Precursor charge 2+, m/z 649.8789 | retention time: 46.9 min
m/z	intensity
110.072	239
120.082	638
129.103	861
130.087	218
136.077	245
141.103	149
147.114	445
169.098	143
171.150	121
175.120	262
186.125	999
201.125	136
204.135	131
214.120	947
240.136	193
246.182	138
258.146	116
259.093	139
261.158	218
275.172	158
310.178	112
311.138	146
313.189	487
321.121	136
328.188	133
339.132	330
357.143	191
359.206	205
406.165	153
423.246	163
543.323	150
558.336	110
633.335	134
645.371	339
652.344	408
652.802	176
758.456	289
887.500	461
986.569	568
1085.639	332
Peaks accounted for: 175.120 y1, 186.125 a2, 201.125 int. LS, 214.120 b2, 310.178 int. VVE-H2O, 313.189 b3, 328.188 int. VVE, 359.206 y3, 543.323 y10++, 558.336 y5, 645.371 y6, 758.456 y7, 887.500 y8, 986.569 y9, 1085.639 y10
Potential peptides: {"NVVVELSAKPSR": 0.99}
Theoretical neutral mass: 1297.7354 Da
Precursor error: +6.0 ppm
Organism: Candida albicans
Order not fixed by the main ion series: N1-V2, A8-K9, P10-S11

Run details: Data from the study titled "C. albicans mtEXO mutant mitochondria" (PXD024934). Sample organism: Candida albicans. The sample: material: isolated mitochondria; extract: FASP trypsin digest. The proteins were cleaved with trypsin. Instrument: LTQ Orbitrap Elite, HCD.